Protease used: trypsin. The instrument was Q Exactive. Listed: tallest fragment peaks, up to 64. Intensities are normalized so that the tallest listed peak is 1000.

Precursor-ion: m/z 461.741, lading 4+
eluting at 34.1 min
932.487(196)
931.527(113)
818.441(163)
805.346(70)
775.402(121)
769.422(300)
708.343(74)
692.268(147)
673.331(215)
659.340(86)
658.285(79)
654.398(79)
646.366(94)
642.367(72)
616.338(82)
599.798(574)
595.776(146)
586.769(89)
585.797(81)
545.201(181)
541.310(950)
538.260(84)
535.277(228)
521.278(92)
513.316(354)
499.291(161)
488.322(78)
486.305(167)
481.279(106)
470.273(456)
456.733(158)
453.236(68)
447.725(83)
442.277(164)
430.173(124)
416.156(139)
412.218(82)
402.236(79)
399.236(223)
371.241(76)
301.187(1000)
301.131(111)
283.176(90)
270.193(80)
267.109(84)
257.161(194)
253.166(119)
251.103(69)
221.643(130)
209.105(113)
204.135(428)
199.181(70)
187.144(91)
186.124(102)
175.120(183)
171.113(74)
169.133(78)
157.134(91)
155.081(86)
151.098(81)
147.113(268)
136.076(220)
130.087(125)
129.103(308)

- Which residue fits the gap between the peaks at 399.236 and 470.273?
  Observed difference: 71.037. Matching residue: alanine (A). Residue mass: 71.037.

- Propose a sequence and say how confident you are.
  1) LREAALDYHEFPTPGK (99%)

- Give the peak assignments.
  129.10: y1-H2O
130.09: y1-NH3
136.08: imm(Y)
147.11: y1
151.10: y3 2+
155.08: PG internal
186.12: y2-H2O
204.14: y2
253.17: b2-NH3
267.11: HE internal
270.19: b2
283.18: y3-H2O
301.13: YH internal
301.19: y3
371.24: a3
399.24: b3
402.24: y4
416.16: DYH internal
430.17: YHE internal
442.28: a4
447.73: y8-H2O 2+
456.73: y8 2+
470.27: b4
481.28: y5-H2O
499.29: y5
513.32: a5
535.28: b9 2+
538.26: y9 2+
541.31: b5
545.20: DYHE internal
586.77: y10-H2O 2+
595.78: y10 2+
599.80: b10 2+
654.40: b6
673.33: b11 2+
769.42: b7
775.40: y7
932.49: b8

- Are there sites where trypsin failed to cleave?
  Yes, 1; the enzyme did not cut after R2.

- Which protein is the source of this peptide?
  NADP-dependent malic enzyme (DPR02_23900, A0AAQ0F9G9, Burkholderia cepacia), residues 11 to 26; the same sequence is also encoded elsewhere (other genes: 17).

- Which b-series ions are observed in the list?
  b2, b3, b4, b5, b6, b7, b8, b9, b10 and b11.